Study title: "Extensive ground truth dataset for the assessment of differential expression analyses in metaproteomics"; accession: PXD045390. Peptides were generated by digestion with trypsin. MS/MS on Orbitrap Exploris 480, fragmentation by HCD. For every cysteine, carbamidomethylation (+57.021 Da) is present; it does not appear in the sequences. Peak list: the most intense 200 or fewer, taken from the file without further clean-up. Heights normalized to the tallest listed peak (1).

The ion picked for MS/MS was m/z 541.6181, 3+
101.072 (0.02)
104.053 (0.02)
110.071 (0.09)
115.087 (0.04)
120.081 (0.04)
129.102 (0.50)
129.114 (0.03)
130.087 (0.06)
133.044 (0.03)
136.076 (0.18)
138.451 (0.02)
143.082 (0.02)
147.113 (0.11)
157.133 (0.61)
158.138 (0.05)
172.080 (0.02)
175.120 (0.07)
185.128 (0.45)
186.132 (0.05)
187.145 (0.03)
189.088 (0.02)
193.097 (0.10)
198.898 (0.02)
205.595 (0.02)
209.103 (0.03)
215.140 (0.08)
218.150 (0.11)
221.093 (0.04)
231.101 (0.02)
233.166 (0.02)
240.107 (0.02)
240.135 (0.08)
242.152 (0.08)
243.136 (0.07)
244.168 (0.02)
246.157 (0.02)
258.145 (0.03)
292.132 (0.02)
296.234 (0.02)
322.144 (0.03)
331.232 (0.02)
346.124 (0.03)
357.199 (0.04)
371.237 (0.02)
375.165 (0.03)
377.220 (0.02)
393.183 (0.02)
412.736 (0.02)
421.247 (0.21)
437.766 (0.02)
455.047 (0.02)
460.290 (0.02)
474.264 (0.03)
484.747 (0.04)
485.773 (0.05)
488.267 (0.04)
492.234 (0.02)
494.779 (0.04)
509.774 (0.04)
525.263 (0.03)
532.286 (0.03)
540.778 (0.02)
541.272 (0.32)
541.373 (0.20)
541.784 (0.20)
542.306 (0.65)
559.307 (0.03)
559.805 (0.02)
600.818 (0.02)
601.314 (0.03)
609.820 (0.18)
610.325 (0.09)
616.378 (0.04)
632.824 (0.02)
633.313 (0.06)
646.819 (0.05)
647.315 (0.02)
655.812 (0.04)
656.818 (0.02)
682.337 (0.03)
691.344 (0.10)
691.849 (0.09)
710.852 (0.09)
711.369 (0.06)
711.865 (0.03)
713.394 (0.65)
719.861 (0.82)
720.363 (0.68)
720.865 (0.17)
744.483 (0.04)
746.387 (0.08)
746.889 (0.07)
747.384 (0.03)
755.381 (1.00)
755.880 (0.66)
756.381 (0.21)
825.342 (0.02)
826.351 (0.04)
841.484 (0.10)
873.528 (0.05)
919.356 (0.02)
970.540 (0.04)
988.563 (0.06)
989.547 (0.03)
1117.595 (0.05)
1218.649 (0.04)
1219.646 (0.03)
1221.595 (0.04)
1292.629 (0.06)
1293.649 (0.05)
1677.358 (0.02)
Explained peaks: 147.113 y1 +K, 218.150 y2 +A, 331.232 y3 +I, 616.378 y5 +RE, 744.483 y6 +K, 873.528 y7 +E, 988.563 y8 +D, 494.779 y8²⁺, 1117.595 y9 +E, 559.307 y9²⁺, 1218.649 y10 +T, 609.820 y10²⁺, 691.344 y11²⁺ +Y, 719.861 y12²⁺ +G, 755.381 y13²⁺ +A, 185.128 b2 +IA, 242.152 b3 +G, 1292.629 b11, 646.819 b11²⁺, 129.102 y1-H2O, 130.087 y1-NH3, 970.540 y8-H2O, 485.773 y8-H2O²⁺, 600.818 y10-H2O²⁺, 601.314 y10-NH3²⁺, 682.337 y11-H2O²⁺, 710.852 y12-H2O²⁺, 746.387 y13-H2O²⁺, 157.133 a2, 193.097 internal GY-CO, 215.140 internal EI-CO, 221.093 internal GY, 231.101 internal TE, 240.135 internal EK-H2O, 243.136 internal EI, 258.145 internal EK, 292.132 internal AGY, 346.124 internal TED, 129.114 immonium R, 136.076 immonium Y, 158.138 a2 M+1, 186.132 b2 M+1, 559.805 y9²⁺ M+1, 610.325 y10²⁺ M+1, 647.315 b11²⁺ M+1, 691.849 y11²⁺ M+1, 720.363 y12²⁺ M+1, 720.865 y12²⁺ M+2, 746.889 y13-H2O²⁺ M+1, 747.384 y13-H2O²⁺ M+2, 755.880 y13²⁺ M+1, 756.381 y13²⁺ M+2, 1219.646 y10 M+1
Best hit: IAGYTEDEKREIAK
How sure: 99%
Modified residues: none
Formula: C70H115N19O25
Intensity explained: 67%
Bond coverage: 12 of 13
Neutral mass: 1621.832 Da
Order taken from the database: R10-E11